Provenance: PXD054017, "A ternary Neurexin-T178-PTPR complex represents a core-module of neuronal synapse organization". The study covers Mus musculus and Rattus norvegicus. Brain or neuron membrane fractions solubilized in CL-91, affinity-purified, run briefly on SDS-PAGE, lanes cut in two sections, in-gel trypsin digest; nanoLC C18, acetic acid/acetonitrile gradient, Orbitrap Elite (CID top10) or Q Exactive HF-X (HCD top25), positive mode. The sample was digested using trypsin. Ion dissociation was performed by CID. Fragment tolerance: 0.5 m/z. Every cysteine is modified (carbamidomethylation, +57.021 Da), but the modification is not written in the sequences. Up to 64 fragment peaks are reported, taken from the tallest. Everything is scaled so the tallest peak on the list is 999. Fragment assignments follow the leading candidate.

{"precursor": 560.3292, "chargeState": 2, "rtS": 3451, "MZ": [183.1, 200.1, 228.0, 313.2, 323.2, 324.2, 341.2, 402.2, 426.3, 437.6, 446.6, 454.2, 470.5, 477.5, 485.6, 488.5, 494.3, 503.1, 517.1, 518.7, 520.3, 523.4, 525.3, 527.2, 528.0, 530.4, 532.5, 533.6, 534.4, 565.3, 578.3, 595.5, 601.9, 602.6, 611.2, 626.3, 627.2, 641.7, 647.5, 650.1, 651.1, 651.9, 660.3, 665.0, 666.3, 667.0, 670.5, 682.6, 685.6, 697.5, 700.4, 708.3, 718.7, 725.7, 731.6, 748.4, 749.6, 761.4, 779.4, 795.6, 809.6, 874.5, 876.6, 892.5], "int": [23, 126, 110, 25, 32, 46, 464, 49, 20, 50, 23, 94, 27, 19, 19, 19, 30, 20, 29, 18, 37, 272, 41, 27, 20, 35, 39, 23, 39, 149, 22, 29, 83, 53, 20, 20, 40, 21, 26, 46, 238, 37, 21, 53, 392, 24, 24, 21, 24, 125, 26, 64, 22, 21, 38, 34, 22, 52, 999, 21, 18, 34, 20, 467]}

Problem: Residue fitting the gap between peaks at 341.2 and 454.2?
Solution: gap=113.0; residue=leucine or isoleucine (L/I); residue mass=113.1

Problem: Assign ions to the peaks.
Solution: a2 (200.1) | b2 (228.0) | a3 (313.2) | b3-H2O (323.2) | b3-NH3 (324.2) | b3 (341.2) | y3 (402.2) | b4 (454.2) | y4 (565.3) | y5 (666.3) | b6-H2O (700.4) | y6-H2O (761.4) | y6 (779.4) | y7-H2O (874.5) | y7 (892.5)

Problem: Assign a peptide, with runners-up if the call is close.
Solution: NLILTYNLR
Probability: 99%
Other contenders: none in contention

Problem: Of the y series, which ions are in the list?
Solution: y3, y4, y5, y6 and y7.